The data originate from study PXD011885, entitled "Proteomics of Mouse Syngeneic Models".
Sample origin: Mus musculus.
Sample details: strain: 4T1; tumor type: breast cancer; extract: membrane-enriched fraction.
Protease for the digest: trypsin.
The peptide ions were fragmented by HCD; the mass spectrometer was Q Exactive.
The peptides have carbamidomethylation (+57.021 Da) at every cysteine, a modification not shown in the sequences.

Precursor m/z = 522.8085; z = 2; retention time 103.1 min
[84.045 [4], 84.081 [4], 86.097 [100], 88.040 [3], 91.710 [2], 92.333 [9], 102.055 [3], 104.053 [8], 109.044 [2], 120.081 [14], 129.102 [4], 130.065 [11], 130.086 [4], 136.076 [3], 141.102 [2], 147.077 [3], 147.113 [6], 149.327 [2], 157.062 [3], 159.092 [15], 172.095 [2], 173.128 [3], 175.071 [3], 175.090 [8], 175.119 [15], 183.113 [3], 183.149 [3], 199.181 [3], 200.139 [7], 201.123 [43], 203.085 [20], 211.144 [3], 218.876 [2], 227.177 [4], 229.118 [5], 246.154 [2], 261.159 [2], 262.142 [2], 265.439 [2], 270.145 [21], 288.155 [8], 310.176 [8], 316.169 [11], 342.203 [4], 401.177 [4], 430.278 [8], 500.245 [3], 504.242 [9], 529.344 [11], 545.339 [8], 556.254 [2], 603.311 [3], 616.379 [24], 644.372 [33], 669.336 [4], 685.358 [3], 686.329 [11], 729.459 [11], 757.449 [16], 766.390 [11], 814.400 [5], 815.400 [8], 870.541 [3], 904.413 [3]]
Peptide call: SSLLDVLAAR, 0.99
Mods: none
Calculated mass: 1043.5975 Da
Bond coverage: 7 of 9
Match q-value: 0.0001
Protein match: Broad substrate specificity ATP-binding cassette transporter ABCG2 (Abcg2, Q7TMS5)
Residues: 86-95
Taxon: Mus musculus
Peak annotations: 175.119 y1+, 246.154 y2+, 430.278 y4+, 529.344 y5+, 644.372 y6+, 870.541 y8+, 175.071 b2+, 288.155 b3+, 157.062 b2-H2O+, 270.145 b3-H2O+, 147.077 a2+, 342.203 int. LLD, 86.097 L/I immonium, 88.040 D immonium